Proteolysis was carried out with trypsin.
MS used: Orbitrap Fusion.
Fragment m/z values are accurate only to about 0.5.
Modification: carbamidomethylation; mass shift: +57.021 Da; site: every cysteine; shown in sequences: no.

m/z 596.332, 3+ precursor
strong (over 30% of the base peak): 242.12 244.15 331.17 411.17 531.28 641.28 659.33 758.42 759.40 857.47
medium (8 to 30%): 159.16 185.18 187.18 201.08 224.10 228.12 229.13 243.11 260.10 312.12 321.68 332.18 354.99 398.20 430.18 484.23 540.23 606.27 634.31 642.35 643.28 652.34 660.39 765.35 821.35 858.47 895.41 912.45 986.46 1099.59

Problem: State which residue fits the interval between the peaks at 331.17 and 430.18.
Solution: That is a gap of 99.01, so it matches valine (V) (residue mass 99.07).

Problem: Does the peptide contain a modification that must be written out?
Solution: The answer is no.

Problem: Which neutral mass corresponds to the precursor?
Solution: Take the m/z, subtract 1.00728, multiply what remains by 3, and you get 1785.974 Da.

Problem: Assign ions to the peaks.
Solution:
* 244.15 = y2 +PK
* 331.17 = y3 +S
* 430.18 = y4 +V
* 531.28 = y5 +T
* 659.33 = y6 +Q
* 758.42 = y7 +V
* 857.47 = y8 +V
* 986.46 = y9 +E
* 1099.59 = y10 +L
* 159.16 = b2 +GT
* 260.10 = b3 +T
* 187.18 = b4++ +L
* 821.35 = b16++
* 634.31 = y12-H2O++
* 242.12 = b3-H2O
* 484.23 = b5-H2O
* 912.45 = b9-H2O
* 660.39 = y6 13C
* 759.40 = y7 13C
* 858.47 = y8 13C

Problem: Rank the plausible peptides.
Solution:
- GTTLESVLEVVQTVSPK (99%)

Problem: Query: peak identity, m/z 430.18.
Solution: Peak m/z 430.18 -> y4: the last 4 residues (VSPK), charge 1+.